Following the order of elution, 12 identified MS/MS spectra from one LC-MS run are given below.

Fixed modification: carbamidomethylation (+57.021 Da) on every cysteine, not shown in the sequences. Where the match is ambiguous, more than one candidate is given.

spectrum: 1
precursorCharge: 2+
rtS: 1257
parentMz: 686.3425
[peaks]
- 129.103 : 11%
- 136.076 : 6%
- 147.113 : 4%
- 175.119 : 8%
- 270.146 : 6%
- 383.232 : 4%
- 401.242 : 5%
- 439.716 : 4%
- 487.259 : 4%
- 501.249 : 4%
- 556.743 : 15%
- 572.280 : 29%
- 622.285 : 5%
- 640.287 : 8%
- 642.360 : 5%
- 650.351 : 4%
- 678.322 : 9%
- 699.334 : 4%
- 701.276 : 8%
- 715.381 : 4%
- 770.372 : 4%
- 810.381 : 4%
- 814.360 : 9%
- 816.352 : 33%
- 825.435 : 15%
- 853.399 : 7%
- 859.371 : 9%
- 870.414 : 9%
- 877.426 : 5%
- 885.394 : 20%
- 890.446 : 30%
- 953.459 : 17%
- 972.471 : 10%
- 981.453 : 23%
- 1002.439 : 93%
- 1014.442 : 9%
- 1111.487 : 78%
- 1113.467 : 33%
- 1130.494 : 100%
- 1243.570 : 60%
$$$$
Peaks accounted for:
175.119,y1 +R
501.249,y3 +YY
572.280,y4 +A
816.352,y6 +ED
1002.439,y7 +W
1130.494,y8 +Q
1243.570,y9 +I
622.285,y9²⁺
1113.467,y8-NH3
556.743,y8-H2O²⁺
136.076,imm(Y)
Candidate peptides:
- KIQWEDAYYR [confident, 99%]
Precursor mass error: +6.2 ppm; Explained intensity: 54%; Bond coverage: 7 of 9; Stretches of unproven order: E5-D6

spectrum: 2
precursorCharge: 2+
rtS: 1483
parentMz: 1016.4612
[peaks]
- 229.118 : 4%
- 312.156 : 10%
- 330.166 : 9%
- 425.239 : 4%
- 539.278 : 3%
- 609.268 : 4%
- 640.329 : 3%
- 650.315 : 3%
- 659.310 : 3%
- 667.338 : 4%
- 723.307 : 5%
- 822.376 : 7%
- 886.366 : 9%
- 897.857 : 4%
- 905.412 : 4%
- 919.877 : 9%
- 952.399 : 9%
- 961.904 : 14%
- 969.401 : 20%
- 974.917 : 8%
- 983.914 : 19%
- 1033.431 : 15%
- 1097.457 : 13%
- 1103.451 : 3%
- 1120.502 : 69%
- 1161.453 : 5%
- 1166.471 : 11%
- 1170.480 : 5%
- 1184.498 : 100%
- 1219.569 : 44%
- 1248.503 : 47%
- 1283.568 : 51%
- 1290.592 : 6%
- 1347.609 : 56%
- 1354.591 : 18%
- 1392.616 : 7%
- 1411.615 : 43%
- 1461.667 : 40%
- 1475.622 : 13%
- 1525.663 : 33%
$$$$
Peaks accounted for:
609.268,y5
723.307,y6 +N
886.366,y7 +Y
1161.453,y9 +QM[Oxidation]
1248.503,y10 +S
1475.622,y13 +GAV
229.118,b2 +DL
330.166,b3 +T
659.310,y6-CH4SO
822.376,y7-CH4SO
969.401,y8-CH4SO
1184.498,y10-CH4SO
1283.568,y11-CH4SO
1525.663,y14-CH4SO
312.156,b3-H2O
425.239,b4-H2O
539.278,b5-H2O
667.338,b7-H2O
Candidate peptides:
- DLTLNGAVSQM[Oxidation]YNEM[Oxidation]ASR [probable, 90%]
Precursor mass error: +2.0 ppm; Explained intensity: 45%; Bond coverage: 8 of 17; Stretches of unproven order: D1-L2, L4-N5, G6-V8, Q10-M11, E14-R18

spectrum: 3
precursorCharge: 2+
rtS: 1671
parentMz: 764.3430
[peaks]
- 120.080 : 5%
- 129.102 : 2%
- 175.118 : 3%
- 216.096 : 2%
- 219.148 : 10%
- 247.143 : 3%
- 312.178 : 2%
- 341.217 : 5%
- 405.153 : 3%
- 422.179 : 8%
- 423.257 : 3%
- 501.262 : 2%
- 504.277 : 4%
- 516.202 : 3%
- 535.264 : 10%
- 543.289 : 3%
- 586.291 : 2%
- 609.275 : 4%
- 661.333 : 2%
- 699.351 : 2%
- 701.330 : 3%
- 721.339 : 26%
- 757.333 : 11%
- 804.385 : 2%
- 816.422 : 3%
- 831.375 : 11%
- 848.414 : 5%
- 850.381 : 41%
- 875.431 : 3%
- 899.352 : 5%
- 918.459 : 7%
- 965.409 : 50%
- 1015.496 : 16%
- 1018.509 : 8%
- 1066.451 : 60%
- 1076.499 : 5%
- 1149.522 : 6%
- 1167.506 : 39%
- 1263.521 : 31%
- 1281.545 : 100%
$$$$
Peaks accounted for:
175.118,y1 +R
422.179,y3 +CS
535.264,y4 +I
721.339,y5 +W
850.381,y6 +E
965.409,y7 +D
1066.451,y8 +T
1167.506,y9 +T
1281.545,y10 +N
247.143,b2 +FV
405.153,y3-NH3
219.148,a2
216.096,int. NT
120.080,imm(F)
Candidate peptides:
- FVNTTDEWICSR [confident, 99%]
Precursor mass error: -7.2 ppm; Explained intensity: 71%; Bond coverage: 9 of 11; Stretches of unproven order: F1-V2, C10-S11

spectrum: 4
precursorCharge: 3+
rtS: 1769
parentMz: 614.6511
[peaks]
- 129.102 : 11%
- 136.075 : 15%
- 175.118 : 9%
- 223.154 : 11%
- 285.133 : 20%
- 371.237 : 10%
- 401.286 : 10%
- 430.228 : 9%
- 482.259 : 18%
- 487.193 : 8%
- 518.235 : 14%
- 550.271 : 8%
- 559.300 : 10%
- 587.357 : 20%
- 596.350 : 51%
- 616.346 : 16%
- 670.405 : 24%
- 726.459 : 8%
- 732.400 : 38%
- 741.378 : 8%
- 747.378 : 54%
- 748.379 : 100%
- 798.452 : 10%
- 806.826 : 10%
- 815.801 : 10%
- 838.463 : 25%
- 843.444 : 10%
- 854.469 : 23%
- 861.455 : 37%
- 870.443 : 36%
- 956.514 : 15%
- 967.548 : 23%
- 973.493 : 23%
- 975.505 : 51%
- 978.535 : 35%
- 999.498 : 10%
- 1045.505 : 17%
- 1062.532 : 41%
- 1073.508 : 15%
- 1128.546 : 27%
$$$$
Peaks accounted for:
482.259,y4
999.498,y8
1128.546,y9 +E
285.133,b2 +FH
843.444,b7
129.102,y1-H2O
Candidate peptides:
- FHSLTKEEFQIFTSK [probable, 90%]
Precursor mass error: -2.4 ppm; Explained intensity: 11%; Bond coverage: 4 of 14; Stretches of unproven order: F1-H2, S3-K6, E8-I11, F12-K15

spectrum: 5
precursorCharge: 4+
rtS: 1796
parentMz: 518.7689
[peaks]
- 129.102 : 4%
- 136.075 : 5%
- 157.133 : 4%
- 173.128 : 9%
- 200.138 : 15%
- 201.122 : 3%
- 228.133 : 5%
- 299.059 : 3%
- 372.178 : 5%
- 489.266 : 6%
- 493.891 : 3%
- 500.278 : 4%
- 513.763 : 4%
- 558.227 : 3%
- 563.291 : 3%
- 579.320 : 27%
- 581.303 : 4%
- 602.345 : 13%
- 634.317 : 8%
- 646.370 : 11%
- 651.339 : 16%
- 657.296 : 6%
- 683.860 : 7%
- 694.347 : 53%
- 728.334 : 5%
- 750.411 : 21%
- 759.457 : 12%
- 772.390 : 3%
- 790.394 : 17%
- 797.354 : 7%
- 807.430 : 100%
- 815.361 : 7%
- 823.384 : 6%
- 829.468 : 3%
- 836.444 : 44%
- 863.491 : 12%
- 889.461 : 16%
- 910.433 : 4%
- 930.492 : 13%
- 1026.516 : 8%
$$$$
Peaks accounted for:
646.370,y5
759.457,y6 +L
558.227,b4
657.296,b5 +V
728.334,b6 +A
815.361,b7 +S
129.102,y1-H2O
797.354,b7-H2O
910.433,b8-H2O
136.075,imm(Y)
Candidate peptides:
- YEQHVASLQQELEELKK [probable, 90%]
Precursor mass error: -5.8 ppm; Explained intensity: 13%; Bond coverage: 6 of 16; Stretches of unproven order: Y1-H4, L8-E11, E13-K17

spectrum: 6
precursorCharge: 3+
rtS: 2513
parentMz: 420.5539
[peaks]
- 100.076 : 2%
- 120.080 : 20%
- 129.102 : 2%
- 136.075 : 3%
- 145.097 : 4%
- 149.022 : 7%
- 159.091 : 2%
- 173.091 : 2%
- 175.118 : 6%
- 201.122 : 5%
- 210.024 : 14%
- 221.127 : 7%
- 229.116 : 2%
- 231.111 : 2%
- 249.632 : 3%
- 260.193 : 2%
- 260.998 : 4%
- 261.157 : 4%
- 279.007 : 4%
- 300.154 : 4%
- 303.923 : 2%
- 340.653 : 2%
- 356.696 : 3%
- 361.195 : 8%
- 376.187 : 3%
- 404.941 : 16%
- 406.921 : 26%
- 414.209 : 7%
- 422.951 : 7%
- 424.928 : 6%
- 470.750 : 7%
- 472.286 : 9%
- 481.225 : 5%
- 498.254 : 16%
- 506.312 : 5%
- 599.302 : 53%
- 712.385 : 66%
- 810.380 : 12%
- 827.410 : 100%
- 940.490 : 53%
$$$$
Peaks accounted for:
175.118,y1 +R
361.195,y2 +W
498.254,y3 +H
249.632,y3²⁺
599.302,y4 +T
300.154,y4²⁺
712.385,y5 +L
356.696,y5²⁺
827.410,y6 +D
414.209,y6²⁺
940.490,y7 +L
470.750,y7²⁺
173.091,b2 +AT
481.225,y3-NH3
810.380,y6-NH3
145.097,a2
201.122,int. LD-CO
229.116,int. LD
261.157,int. FL
376.187,int. FLD
120.080,imm(F)
159.091,imm(W)
Candidate peptides:
- ATFLDLTHWR [confident, 99%]
Precursor mass error: -4.7 ppm; Explained intensity: 76%; Bond coverage: 8 of 9; Stretches of unproven order: A1-T2

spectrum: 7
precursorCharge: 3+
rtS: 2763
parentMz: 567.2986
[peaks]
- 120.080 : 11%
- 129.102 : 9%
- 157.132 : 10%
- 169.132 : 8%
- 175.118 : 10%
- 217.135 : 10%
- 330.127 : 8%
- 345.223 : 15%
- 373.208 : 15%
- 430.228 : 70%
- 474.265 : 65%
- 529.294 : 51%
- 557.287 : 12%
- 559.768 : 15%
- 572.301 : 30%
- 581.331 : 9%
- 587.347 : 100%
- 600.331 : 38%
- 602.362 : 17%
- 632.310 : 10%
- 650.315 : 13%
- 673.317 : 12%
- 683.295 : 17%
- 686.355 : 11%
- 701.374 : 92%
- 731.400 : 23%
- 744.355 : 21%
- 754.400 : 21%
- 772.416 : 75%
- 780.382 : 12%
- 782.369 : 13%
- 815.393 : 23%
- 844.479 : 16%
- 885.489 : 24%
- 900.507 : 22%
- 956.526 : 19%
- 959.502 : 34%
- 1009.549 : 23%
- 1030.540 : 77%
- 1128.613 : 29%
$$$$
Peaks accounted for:
373.208,y3 +PEK
430.228,y4 +G
529.294,y5 +V
600.331,y6 +A
701.374,y7 +T
772.416,y8 +A
885.489,y9 +L
956.526,y10 +A
673.317,b6
744.355,b7 +A
815.393,b8 +A
129.102,y1-H2O
754.400,y8-H2O
1009.549,y11-H2O
217.135,a2
330.127,int. AEE
Candidate peptides:
- LMAEEVAALATAVGPEK [confident, 99%]
Precursor mass error: -7.2 ppm; Explained intensity: 47%; Bond coverage: 9 of 16; Stretches of unproven order: L1-V6, P15-K17

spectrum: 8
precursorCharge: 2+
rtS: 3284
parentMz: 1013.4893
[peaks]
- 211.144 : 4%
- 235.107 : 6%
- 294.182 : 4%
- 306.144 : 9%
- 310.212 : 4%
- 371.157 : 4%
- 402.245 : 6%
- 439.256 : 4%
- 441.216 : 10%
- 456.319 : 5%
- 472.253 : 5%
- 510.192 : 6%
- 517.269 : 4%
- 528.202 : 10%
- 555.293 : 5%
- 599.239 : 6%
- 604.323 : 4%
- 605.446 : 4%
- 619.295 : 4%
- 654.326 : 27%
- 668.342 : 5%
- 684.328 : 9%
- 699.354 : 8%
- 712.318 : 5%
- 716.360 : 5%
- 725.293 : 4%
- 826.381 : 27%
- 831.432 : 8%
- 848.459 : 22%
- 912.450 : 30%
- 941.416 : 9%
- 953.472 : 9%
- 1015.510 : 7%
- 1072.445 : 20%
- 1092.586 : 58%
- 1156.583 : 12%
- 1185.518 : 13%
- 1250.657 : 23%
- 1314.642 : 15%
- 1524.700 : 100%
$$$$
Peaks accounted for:
294.182,y2 +FK
441.216,y3 +M[Oxidation]
668.342,y5 +NL
912.450,y7 +PF
1156.583,y9 +PF
1314.642,y11 +SA
599.239,b7
712.318,b8 +I
848.459,y7-CH4SO
1092.586,y9-CH4SO
1250.657,y11-CH4SO
684.328,a8
Candidate peptides:
- APGSGNDISAPFPFNLM[Oxidation]FK [probable, 90%]
Precursor mass error: -1.3 ppm; Explained intensity: 38%; Bond coverage: 7 of 18; Stretches of unproven order: A1-D7, S9-A10, P11-F12, P13-F14, N15-L16, F18-K19

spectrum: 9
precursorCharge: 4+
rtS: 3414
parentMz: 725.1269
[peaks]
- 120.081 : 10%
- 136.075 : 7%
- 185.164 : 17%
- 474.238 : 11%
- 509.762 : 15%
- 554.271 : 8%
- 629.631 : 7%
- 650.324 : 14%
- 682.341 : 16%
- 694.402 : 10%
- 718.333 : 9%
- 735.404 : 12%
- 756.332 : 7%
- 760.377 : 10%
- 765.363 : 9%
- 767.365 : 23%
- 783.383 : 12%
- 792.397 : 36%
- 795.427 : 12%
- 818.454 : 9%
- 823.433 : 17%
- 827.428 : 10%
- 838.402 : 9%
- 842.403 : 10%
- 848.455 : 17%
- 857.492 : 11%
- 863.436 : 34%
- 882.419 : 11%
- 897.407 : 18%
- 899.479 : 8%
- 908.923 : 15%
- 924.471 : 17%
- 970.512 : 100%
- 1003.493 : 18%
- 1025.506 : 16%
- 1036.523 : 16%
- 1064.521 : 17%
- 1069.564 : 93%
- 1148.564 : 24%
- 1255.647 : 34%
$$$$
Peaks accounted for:
694.402,y5
823.433,y6 +E
970.512,y7 +F
1069.564,y8 +V
1255.647,y9 +W
767.365,y11²⁺ +DY
795.427,b8
650.324,b7-NH3
185.164,a2
120.081,imm(F)
136.075,imm(Y)
Candidate peptides:
- LVAGDPNKVLEVEDYWVFERPFFK [probable, 90%]
Precursor mass error: -0.5 ppm; Explained intensity: 45%; Bond coverage: 7 of 23; Stretches of unproven order: L1-K8, V9-E13, D14-Y15, R20-K24

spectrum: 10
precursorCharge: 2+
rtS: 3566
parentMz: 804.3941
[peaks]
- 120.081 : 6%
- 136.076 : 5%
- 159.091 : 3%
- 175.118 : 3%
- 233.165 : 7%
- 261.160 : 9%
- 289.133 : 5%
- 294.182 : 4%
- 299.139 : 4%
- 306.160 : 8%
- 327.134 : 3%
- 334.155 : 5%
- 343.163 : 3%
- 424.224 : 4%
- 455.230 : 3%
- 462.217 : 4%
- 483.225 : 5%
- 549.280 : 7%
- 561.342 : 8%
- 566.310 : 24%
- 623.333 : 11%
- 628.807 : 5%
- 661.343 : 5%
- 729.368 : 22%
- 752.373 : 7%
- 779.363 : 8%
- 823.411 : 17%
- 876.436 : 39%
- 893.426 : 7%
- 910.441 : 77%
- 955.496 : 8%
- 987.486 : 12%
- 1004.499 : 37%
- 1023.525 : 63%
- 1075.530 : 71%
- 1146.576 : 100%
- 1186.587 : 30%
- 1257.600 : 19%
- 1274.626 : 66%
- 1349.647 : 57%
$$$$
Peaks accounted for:
175.118,y1 +R
566.310,y4 +PFF
729.368,y5 +Y
876.436,y6 +F
1004.499,y7 +Q
1075.530,y8 +A
1146.576,y9 +A
1274.626,y10 +Q
334.155,b2 +WF
462.217,b3 +Q
549.280,y4-NH3
987.486,y7-NH3
1257.600,y10-NH3
306.160,a2
120.081,imm(F)
136.076,imm(Y)
159.091,imm(W)
Candidate peptides:
- WFQAAQFYPFFR [confident, 99%]
Precursor mass error: +0.9 ppm; Explained intensity: 55%; Bond coverage: 8 of 11; Stretches of unproven order: W1-F2, P9-F11

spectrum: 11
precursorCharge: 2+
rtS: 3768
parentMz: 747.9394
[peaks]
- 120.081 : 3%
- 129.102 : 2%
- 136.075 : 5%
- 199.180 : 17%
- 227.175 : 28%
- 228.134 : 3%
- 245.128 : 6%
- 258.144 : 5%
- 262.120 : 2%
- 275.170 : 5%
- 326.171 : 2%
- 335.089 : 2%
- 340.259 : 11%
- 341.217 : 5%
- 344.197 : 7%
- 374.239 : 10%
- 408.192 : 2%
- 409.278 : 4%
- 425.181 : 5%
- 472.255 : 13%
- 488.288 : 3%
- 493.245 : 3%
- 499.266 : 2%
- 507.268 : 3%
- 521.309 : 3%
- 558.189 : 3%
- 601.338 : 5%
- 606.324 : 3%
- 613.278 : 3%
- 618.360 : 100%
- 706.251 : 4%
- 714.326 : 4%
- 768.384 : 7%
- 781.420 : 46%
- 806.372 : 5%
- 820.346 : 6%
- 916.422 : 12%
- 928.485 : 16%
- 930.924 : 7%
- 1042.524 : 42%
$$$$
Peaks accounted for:
275.170,y2 +QK
374.239,y3 +V
521.309,y4 +F
618.360,y5 +P
781.420,y6 +Y
928.485,y7 +F
1042.524,y8 +N
227.175,b2 +LL
340.259,b3 +L
129.102,y1-H2O
258.144,y2-NH3
601.338,y5-NH3
199.180,a2
228.134,int. LN
245.128,int. PF
262.120,int. NF
341.217,int. LLN
344.197,int. PFV
408.192,int. FYP
425.181,int. NFY
472.255,int. PFVQ
488.288,int. LLNF
120.081,imm(F)
136.075,imm(Y)
Candidate peptides:
- LLLLNFYPFVQK [confident, 99%]
Precursor mass error: -0.3 ppm; Explained intensity: 83%; Bond coverage: 9 of 11; Stretches of unproven order: Q11-K12

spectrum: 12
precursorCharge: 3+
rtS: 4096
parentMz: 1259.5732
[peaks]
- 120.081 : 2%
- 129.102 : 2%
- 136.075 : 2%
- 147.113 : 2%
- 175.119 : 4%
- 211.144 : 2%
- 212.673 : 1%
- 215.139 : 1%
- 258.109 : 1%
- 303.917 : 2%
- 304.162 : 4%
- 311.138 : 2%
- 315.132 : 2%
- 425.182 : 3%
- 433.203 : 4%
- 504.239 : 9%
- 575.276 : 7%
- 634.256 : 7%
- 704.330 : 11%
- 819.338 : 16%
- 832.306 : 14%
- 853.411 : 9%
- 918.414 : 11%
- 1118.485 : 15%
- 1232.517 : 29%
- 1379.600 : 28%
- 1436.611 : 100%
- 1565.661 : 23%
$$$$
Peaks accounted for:
175.119,y1 +R
304.162,y2 +E
433.203,y3 +E
504.239,y4 +A
575.276,y5 +A
704.330,y6 +E
819.338,y7 +D
918.414,y8 +V
1118.485,y10 +AE
1232.517,y11 +N
1379.600,y12 +F
1436.611,y13 +G
1565.661,y14 +E
311.138,b2 +YF
425.182,b3 +N
853.411,b7
258.109,int. DAA
120.081,imm(F)
136.075,imm(Y)
Candidate peptides:
- YFNVSLETCDGSLELLDAALEGFNAEVDEAAEER [probable, 90%]
Precursor mass error: -1.8 ppm; Explained intensity: 90%; Bond coverage: 16 of 33; Stretches of unproven order: Y1-F2, V4-E7, T8-L20, A25-E26

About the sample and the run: The sample is from Polytomella sp. SAG 198.80. The sample: strain: SAG 198.80; material: cells; medium: HAP medium with acetate (1 gC/L); time: exponential growth phase. The protease here was trypsin. The measurements were made on Q Exactive HF.